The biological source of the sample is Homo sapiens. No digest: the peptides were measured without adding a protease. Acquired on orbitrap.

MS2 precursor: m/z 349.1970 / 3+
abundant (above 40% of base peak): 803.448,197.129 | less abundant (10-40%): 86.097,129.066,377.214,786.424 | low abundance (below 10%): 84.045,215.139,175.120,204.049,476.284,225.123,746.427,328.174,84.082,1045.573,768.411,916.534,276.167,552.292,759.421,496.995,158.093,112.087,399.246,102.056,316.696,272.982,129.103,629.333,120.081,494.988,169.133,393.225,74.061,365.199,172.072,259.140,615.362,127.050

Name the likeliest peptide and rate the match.
1) EIGNRVTTR [confident]

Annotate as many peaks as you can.
* 175.120 = y1
* 276.167 = y2
* 377.214 = y3
* 476.284 = y4
* 316.696 = y5^2+
* 746.427 = y6
* 803.448 = y7
* 916.534 = y8
* 158.093 = y1-NH3
* 259.140 = y2-NH3
* 615.362 = y5-NH3
* 786.424 = y7-NH3
* 393.225 = y7-H2O^2+
* 225.123 = b2-H2O
* 552.292 = b5-H2O
* 102.056 = a1
* 215.139 = a2
* 1045.573 = p
* 172.072 = int GN
* 328.174 = int GNR
* 74.061 = imm T
* 84.045 = imm E-H2O
* 86.097 = imm L/I
* 112.087 = imm R-NH3

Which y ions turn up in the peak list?
y1, y2, y3, y4, y5, y6, y7 and y8.

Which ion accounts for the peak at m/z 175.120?
What appears at m/z 175.120 is y1, namely the last residue (R), charge 1+.